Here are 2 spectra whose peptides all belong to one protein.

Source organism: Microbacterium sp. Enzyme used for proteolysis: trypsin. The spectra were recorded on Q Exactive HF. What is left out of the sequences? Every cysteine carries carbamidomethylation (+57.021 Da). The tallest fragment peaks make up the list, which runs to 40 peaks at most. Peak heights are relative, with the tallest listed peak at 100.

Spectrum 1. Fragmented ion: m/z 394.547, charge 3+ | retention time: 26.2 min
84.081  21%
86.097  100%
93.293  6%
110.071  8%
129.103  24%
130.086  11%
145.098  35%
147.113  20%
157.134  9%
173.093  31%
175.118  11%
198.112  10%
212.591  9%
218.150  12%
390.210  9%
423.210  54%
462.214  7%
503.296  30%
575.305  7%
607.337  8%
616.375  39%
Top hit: REHLAIDEAK [99%]
Ions assigned: 86.10 (imm. L/I), 423.21 (b3), 129.10 (y1-H2O), 84.08 (imm. K-NH3), 147.11 (y1), 218.15 (y2), 130.09 (y1-NH3), 110.07 (imm. H), 607.34 (b5), 575.31 (y5)

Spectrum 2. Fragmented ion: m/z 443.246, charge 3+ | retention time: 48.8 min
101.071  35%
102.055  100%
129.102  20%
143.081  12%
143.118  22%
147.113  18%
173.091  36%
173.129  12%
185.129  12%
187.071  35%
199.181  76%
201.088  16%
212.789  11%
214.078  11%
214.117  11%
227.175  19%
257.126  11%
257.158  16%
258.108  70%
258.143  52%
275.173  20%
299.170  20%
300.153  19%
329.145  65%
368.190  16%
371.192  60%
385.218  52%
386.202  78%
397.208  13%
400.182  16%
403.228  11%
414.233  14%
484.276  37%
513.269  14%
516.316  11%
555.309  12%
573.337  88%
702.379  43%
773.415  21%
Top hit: IIADAAAEGLQQK [99%]
Ions assigned: 102.06 (imm. E), 573.34 (y5), 386.20 (y3-NH3), 199.18 (a2), 258.11 (internal ADA), 329.15 (internal ADAA), 371.19 (internal IADA), 258.14 (y2-NH3), 385.22 (y3-H2O), 702.38 (y6), 484.28 (b5), 173.09 (internal AE-CO), 101.07 (imm. Q), 187.07 (internal AD), 773.42 (y7), 299.17 (internal GLQ), 275.17 (y2), 129.10 (y1-H2O), 300.15 (internal IAD), 227.18 (b2), 147.11 (y1), 201.09 (internal AE), 257.16 (y2-H2O), 555.31 (b6), 143.08 (internal AA), 185.13 (internal IA), 214.12 (internal AAA), 403.23 (y3), 516.32 (y4), 257.13 (internal QQ)

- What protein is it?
  30S ribosomal protein S2 (rpsB, A0ACD4B1K3, Microbacterium maritypicum).

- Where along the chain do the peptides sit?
  REHLAIDEAK (169-178), IIADAAAEGLQQK (217-229).

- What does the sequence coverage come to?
  They account for 23 of the protein's 316 residues (7%).